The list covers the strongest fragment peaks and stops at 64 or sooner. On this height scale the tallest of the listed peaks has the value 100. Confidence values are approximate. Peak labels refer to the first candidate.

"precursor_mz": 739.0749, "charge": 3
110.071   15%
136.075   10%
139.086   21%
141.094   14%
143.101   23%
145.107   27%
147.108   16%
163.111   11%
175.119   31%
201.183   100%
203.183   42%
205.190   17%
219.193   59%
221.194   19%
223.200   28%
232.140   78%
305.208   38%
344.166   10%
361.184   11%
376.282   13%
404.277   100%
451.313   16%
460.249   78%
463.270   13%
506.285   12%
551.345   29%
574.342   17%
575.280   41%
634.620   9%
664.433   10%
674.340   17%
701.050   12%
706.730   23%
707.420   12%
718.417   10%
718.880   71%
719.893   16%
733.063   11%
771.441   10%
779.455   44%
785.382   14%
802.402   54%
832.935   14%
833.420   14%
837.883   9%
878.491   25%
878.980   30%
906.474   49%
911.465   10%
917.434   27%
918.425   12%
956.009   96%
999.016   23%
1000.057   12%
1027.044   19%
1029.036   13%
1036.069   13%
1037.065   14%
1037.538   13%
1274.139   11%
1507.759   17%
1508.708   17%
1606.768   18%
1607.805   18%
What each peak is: 175.119 [y1] | 232.140 [y2] | 361.184 [y3] | 376.282 [a1] | 404.277 [b1] | 460.249 [y4] | 551.345 [b2] | 575.280 [y5] | 664.433 [b3] | 674.340 [y6] | 707.420 [b7^2+] | 718.880 [y10^2+] | 733.063 [p-H2O^3+] | 771.441 [b8^2+] | 779.455 [b4] | 785.382 [y7-NH3] | 802.402 [y7] | 832.935 [y12^2+] | 878.491 [b10^2+] | 906.474 [y13^2+] | 917.434 [y8]
Candidate sequences:
1) [iTRAQ8plex]-VFLDSK[iTRAQ8plex]DQVDVEGR - very strong, 99%
Modifications: an iTRAQ 8-plex tag on the N-terminus and an iTRAQ 8-plex tag on K6 | Elemental formula: C83[13C]14H159N25[15N]2O31 | Error: -3.5 ppm | Share of listed intensity explained: 44% | Bonds covered: 12 of 13 | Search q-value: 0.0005 | Observed mass: 2214.203 Da | Stretches of unproven order: S5-K6

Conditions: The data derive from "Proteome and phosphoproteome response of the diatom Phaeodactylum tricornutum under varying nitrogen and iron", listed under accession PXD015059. Taxonomy: Phaeodactylum tricornutum. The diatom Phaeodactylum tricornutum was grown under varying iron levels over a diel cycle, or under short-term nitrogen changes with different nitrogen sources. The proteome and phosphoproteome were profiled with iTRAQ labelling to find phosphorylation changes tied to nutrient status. Sample conditions: material: cells. Cleavage enzyme: trypsin. For these measurements the instrument was LTQ Orbitrap Velos.